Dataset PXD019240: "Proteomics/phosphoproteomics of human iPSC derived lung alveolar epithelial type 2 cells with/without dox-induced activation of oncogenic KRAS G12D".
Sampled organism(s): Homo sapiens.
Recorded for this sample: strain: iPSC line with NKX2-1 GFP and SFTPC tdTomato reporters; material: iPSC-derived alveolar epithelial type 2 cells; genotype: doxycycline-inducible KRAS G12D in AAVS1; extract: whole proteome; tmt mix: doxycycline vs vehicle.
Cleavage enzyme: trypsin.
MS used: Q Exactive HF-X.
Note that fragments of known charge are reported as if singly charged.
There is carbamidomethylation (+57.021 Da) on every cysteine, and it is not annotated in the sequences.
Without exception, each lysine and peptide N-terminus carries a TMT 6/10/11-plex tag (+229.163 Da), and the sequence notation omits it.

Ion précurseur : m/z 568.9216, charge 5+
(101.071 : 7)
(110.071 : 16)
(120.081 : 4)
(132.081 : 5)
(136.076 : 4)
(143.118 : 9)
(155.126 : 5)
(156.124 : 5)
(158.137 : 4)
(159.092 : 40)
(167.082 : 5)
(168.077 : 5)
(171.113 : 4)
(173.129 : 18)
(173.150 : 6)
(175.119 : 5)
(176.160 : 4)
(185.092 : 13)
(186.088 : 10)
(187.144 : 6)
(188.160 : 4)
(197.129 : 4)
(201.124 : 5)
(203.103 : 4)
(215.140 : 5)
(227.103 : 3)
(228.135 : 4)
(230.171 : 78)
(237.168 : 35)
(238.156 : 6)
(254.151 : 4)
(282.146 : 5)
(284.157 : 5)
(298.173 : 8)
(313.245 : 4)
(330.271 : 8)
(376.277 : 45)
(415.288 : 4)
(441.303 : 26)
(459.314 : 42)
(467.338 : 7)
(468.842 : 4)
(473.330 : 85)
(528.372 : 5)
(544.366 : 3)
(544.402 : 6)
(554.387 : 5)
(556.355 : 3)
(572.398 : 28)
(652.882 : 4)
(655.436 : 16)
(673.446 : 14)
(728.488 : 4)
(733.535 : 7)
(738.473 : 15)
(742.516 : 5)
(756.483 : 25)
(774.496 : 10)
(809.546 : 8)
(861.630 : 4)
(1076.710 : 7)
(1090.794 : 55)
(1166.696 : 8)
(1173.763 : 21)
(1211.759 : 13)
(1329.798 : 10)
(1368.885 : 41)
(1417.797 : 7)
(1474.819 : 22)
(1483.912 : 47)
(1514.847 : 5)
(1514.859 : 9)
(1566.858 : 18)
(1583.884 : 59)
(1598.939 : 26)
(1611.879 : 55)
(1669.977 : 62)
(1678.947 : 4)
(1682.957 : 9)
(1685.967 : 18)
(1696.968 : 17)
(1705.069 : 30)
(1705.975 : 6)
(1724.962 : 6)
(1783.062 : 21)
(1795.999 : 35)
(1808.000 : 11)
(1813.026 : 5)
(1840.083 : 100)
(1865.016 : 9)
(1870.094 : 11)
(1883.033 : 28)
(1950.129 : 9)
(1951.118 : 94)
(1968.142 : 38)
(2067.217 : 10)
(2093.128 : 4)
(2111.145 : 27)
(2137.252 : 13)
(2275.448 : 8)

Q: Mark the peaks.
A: 110.071 immonium H, 159.092 immonium W, 230.171 intact tag, 237.168 y2^2+, 284.157 b3^2+, 376.277 y1, 473.330 y2, 544.366 y3, 1166.696 b6, 1417.797 b8, 1474.819 b9, 1583.884 a10, 1611.879 b10, 1696.968 a11, 1724.962 b11, 1808.000 b12-H2O, 1865.016 b13-H2O, 1883.033 b13, 2093.128 b15-H2O, 2111.145 b15

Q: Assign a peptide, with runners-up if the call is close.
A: {"AHELKEHNGHITGIDWAPK": 0.99}

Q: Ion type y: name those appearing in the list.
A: y1, y2 and y3.

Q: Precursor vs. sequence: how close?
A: We calculate m/z 568.9213, so the error is +0.5 ppm.